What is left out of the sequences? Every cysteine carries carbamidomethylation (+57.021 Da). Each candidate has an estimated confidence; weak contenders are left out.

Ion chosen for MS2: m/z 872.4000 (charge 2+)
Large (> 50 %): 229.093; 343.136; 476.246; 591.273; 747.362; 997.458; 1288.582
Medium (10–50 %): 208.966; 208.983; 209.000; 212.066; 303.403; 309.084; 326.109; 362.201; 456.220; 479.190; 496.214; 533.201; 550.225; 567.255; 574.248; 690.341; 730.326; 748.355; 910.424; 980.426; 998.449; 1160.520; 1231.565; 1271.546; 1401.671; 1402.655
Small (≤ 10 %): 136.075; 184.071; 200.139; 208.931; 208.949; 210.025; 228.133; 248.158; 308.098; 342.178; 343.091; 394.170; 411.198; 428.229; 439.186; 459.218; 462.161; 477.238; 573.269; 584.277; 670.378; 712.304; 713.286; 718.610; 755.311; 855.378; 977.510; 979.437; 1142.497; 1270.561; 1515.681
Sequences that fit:
1. NNNLGAYSYGVN[Deamidated]NNTK (confidence 85%)
2. NNNLGAYSYGVNN[Deamidated]NTK (confidence 15%)
Calculated monoisotopic mass: 1742.7860 Da | Error: -0.3 ppm | Explained intensity: 64% | Observed mass: 1742.785 Da
Peaks accounted for, taking the likeliest candidate: 248.158 y2 | 362.201 y3 | 476.246 y4 | 591.273 y5 | 690.341 y6 | 910.424 y8 | 1160.520 y10 | 1231.565 y11 | 1288.582 y12 | 1401.671 y13 | 229.093 b2 | 343.136 b3 | 456.220 b4 | 584.277 b6 | 459.218 y4-NH3 | 574.248 y5-NH3 | 1270.561 y12-H2O | 1271.546 y12-NH3 | 212.066 b2-NH3 | 326.109 b3-NH3 | 496.214 b5-NH3 | 567.255 b6-NH3 | 428.229 a4 | 200.139 NL-CO internal | 228.133 NL internal | 342.178 NNL internal | 136.075 imm(Y) | 1402.655 y13 isotope

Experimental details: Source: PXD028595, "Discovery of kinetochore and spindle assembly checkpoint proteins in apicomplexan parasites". Source species: Plasmodium berghei anka. Conditions of this sample: strain: ANKA; extract: immunoprecipitation (on-bead digest). Data acquired on Q Exactive HF.